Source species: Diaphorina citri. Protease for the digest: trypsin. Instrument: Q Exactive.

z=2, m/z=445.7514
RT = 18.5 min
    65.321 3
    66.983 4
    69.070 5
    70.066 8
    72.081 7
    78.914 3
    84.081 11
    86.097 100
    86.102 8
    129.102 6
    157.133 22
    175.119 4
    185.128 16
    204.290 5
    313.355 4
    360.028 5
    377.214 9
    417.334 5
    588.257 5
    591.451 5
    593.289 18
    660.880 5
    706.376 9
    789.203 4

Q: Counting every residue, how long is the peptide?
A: Its length is 8 residues.

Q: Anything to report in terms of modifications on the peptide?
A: No modification to report.

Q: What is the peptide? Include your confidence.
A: IAITDTTR
P(correct): 0.98

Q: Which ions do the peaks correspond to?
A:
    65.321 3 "?"
    66.983 4 "?"
    69.070 5 "?"
    70.066 8 "?"
    72.081 7 "?"
    78.914 3 "?"
    84.081 11 "?"
    86.097 100 "imm(L/I)"
    86.102 8 "?"
    129.102 6 "?"
    157.133 22 "a2"
    175.119 4 "y1"
    185.128 16 "b2"
    204.290 5 "?"
    313.355 4 "?"
    360.028 5 "?"
    377.214 9 "y3"
    417.334 5 "?"
    588.257 5 "?"
    591.451 5 "?"
    593.289 18 "y5"
    660.880 5 "?"
    706.376 9 "y6"
    789.203 4 "?"

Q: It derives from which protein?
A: LOW QUALITY PROTEIN: twitchin-like (LOC103512392, A0A3Q0IZK0), residues 4610 to 4617.

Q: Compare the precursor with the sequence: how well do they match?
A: Using the theoretical m/z of 445.7507, one obtains an error of +1.5 ppm.

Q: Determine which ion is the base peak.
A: The ion at m/z 86.097 is imm(L/I), corresponding to the immonium ion of leucine or isoleucine.